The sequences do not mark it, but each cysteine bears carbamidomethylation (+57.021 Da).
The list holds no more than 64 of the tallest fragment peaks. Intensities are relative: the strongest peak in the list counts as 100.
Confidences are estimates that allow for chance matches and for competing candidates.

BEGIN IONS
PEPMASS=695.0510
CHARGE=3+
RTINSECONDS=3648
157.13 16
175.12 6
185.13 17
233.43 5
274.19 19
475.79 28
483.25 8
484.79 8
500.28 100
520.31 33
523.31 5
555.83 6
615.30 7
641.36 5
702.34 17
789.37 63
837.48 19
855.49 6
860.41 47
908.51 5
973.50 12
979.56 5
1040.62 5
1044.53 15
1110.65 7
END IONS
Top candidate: LAGSGALALTLAALASSDPEVR
Posterior probability: 0.99
Alternative assignments: nothing close
Chemical formula: C90H155N25O31; Precursor mass error: -0.4 ppm; Matched intensity: 78%; Bonds covered: 12 of 21; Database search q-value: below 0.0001; Organism: Nezara viridula
Labelled peaks:
y4: 500.28
y7: 789.37
y8: 860.41
y2: 274.19
b10-18: 837.48
y6: 702.34
b2: 185.13
a2: 157.13
y10: 1044.53
y9: 973.50
y4-17: 483.25
b13: 1110.65
y5: 615.30
y1: 175.12
b10: 855.49
b8: 641.36

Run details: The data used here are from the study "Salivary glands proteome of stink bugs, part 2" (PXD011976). Sample species: Nezara viridula. Recorded for this sample: material: salivary glands; sex and stage: mature female; extract: soluble protein extract, trypsin digest. Digestion was done with trypsin. MS/MS acquired on Q Exactive Plus.